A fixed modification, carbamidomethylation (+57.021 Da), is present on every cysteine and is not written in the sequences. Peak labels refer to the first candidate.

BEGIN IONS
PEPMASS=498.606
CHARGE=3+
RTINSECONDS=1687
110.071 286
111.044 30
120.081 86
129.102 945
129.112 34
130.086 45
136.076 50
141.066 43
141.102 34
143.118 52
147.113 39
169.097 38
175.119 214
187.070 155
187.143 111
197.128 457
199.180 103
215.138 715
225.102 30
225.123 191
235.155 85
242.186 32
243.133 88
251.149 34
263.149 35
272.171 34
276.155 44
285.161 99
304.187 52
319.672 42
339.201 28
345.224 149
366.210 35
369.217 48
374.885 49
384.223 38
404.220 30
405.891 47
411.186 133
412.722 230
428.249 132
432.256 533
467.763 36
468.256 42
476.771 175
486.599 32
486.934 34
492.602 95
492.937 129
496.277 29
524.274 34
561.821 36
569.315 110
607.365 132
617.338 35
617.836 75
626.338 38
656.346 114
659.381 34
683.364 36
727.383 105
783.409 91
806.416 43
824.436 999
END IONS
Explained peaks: 175.119: y1, 345.224: y3, 432.256: y4, 569.315: y5, 285.161: y5++, 656.346: y6, 727.383: y7, 824.436: y8, 412.722: y8++, 476.771: y9++, 561.821: y11++, 374.885: y11+++, 626.338: y12++, 243.133: b2, 276.155: y5-H2O++, 319.672: y6-H2O++, 467.763: y9-H2O++, 468.256: y9-NH3++, 617.338: y12-H2O++, 225.123: b2-H2O, 411.186: b4-H2O, 524.274: b5-H2O, 215.138: a2, 492.602: prec-H2O+++, 141.102: internal PA-CO, 169.097: internal PA, 187.070: internal EG, 242.186: internal LK, 384.223: internal KPAS, 428.249: internal EGLK, 110.071: Imm-H, 129.112: Imm-R, 492.937: prec-H2O+++ 13C
Possible peptides: {"ELEGLKPASHSGIR": 0.99}
Modified residues: none
Calculated monoisotopic mass: 1492.7998 Da
Matched intensity: 64%
Protein match: N-acetyllactosaminide beta-1,3-N-acetylglucosaminyltransferase 3 (B3GNT3, Q9Y2A9)
Protein positions: 305-318
Protein's organism: Homo sapiens
Observed mass: 1492.796 Da
Order taken from the database: E1-L2, G4-L5, G12-I13

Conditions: The sample was obtained from Homo sapiens. The experiment used HCD for fragmentation.